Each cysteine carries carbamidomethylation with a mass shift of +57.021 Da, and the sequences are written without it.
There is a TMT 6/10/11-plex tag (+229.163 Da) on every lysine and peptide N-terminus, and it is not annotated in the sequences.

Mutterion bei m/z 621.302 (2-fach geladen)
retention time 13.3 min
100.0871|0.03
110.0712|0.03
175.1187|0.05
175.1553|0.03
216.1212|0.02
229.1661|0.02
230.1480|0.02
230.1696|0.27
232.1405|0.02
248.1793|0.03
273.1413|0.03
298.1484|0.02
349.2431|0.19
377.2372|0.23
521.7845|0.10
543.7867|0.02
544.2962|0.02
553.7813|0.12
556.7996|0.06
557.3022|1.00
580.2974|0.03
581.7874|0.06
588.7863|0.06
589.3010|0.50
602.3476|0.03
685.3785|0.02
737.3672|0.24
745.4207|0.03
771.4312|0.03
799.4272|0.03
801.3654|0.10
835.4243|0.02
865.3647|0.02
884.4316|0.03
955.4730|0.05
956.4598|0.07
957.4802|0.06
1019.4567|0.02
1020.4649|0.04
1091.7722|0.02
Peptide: FPAGM[+15.9949]NM[+15.9949]GR (confidence 0.90)
Mods: oxidation on M5 and oxidation on M7
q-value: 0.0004
Taxon: Gallus gallus
Precursor neutral mass: 1240.589 Da
Residues the ladder does not order: P2-G4, M5-M7
Matched peaks:
y1: 175.1187
cleaved tag: 230.1696
y2: 232.1405
a1: 349.2431
b1: 377.2372
p-CH4SO^2: 589.3010
b4: 602.3476
b6-CH4SO: 799.4272
y8-CH4SO: 801.3654
y8: 865.3647

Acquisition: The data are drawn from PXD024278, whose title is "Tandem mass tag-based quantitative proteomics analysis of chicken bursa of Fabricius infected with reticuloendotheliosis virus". This one is from Gallus gallus. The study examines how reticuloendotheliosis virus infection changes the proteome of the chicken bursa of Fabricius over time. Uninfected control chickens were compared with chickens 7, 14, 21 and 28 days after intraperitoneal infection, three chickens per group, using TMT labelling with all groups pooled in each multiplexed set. Sample details: strain: specific-pathogen-free chicken; material: bursa of Fabricius; fraction: 5. Proteolysis: trypsin. Note that the data were acquired on Q Exactive Plus with HCD fragmentation.